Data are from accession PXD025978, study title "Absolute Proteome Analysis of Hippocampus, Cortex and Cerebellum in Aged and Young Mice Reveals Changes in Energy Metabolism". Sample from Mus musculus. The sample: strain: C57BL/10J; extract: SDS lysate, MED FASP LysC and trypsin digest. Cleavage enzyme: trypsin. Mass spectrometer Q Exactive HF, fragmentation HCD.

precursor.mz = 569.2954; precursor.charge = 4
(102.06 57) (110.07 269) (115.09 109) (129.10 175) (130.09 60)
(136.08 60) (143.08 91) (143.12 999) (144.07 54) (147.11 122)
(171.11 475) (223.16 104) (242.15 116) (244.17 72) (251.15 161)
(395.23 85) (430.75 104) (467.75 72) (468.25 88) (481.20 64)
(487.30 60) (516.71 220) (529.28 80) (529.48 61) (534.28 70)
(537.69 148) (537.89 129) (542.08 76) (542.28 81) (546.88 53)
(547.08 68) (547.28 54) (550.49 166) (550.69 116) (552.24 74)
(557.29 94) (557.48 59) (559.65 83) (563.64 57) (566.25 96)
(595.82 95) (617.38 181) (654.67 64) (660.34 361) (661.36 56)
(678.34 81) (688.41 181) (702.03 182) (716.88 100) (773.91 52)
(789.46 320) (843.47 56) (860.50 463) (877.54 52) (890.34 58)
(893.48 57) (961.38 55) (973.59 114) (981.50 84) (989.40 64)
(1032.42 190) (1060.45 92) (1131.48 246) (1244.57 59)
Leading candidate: AVAAGNSCRQEDVIATANLSRK
Confidence in the match: 0.90
Modified residues: none
Formula: C92H160N32O33S
Calculated monoisotopic mass: 2273.1546 Da
Precursor error: -0.9 ppm
Matched intensity: 49%
Cleavages seen: 9 of 21
Source protein: Talin-2 (Tln2, Q71LX4)
Location: 2101-2122
Protein's organism: Mus musculus
Assignments: y1+ 147.11, y5+ 617.38, y6+ 688.41, y7+ 789.46, y7++ 395.23, y8+ 860.50, y8++ 430.75, y9+ 973.59, y9++ 487.30, y18++ 981.50, y18+++ 654.67, y19+++ 678.34, y20+++ 702.03, b2+ 171.11, b3+ 242.15, y1-H2O+ 129.10, y1-NH3+ 130.09, y8-NH3+ 843.47, a2+ 143.12, internal AA-CO 115.09, internal AA 143.08, imm(E) 102.06